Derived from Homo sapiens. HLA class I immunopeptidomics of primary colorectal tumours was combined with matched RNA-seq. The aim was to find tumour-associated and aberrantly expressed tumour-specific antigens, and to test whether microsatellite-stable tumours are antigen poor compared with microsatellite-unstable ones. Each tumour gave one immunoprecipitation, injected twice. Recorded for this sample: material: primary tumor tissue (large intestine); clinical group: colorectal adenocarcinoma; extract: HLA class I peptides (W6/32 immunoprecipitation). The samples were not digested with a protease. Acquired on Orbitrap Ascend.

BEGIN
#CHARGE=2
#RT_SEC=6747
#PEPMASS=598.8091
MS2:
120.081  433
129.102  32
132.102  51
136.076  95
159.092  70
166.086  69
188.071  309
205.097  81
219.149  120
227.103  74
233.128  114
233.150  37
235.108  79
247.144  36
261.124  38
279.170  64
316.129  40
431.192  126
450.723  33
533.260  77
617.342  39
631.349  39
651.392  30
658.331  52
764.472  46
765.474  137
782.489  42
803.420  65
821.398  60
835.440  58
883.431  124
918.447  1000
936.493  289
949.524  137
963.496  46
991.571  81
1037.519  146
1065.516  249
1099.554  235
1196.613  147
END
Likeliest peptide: PYTRVWDFI [confident, 99%]
PTMs: none
Backbone bonds with an ion: 7 of 8
Order not shown by the fragments: R4-V5
Fragment annotation: 918.447 = b7, 120.081 = immonium F, 936.493 = y7, 1065.516 = b8, 1099.554 = y8, 1196.613 = precursor, 1037.519 = a8, 233.128 = a2, 136.076 = immonium Y, 533.260 = b8^2, 159.092 = immonium W, 803.420 = b6, 279.170 = y2, 835.440 = y6, 132.102 = y1, 617.342 = b5, 261.124 = b2, 450.723 = b7-H2O^2